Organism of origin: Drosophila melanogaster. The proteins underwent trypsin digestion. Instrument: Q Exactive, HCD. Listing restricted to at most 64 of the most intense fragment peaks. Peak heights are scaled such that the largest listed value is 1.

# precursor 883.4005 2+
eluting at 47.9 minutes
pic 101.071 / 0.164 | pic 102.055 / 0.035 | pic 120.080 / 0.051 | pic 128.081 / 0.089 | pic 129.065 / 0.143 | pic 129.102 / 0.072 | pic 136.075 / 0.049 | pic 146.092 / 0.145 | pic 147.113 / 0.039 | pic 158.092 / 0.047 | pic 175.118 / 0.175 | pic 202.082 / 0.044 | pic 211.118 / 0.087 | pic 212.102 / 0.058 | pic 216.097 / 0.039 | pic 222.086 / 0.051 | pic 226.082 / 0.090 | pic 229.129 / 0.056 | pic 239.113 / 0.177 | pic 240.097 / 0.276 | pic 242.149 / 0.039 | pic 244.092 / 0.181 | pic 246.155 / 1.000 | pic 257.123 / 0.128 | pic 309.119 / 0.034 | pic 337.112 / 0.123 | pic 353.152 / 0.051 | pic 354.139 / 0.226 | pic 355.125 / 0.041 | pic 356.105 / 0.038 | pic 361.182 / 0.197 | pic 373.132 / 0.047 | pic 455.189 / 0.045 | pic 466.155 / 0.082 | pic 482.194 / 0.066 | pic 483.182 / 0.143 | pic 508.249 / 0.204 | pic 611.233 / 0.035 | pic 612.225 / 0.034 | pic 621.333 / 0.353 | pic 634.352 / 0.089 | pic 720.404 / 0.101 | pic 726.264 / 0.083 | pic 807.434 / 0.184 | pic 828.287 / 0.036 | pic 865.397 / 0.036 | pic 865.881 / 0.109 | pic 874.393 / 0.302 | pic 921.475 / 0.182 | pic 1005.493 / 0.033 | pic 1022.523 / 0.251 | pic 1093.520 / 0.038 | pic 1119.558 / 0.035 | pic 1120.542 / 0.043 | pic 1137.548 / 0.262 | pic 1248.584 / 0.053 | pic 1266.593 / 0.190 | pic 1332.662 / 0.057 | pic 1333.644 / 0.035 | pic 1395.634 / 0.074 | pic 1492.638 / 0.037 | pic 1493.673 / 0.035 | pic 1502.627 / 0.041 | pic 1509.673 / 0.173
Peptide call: QQNEEDTNSVLFDAR
Chance of being right: 99%
Molecular formula: C72H112N22O30
Calculated mass: 1764.7915 Da
From protein: Coatomer subunit epsilon (epsilonCOP, Q9Y0Y5)
Position in protein: 4-18
Taxon: Drosophila melanogaster
Observed mass: 1764.786 Da
Residues the ladder does not order: none
Peaks accounted for:
101.071  a1
102.055  immonium E
120.080  immonium F
158.092  y1-NH3
175.118  y1
202.082  internal NS
216.097  internal TN
226.082  internal NE-H2O
229.129  a2
239.113  b2-H2O
240.097  b2-NH3
244.092  internal NE
246.155  y2
257.123  b2
353.152  b3-H2O
354.139  b3-NH3
355.125  internal NEE-H2O
361.182  y3
373.132  internal NEE
482.194  b4-H2O
483.182  b4-NH3
508.249  y4
611.233  b5-H2O
612.225  b5-NH3
621.333  y5
720.404  y6
726.264  b6-H2O
807.434  y7
874.393  precursor-H2O++
921.475  y8
1005.493  y9-NH3
1022.523  y9
1137.548  y10
1248.584  y11-H2O
1266.593  y11
1395.634  y12
1492.638  y13-NH3
1502.627  b13-H2O
1509.673  y13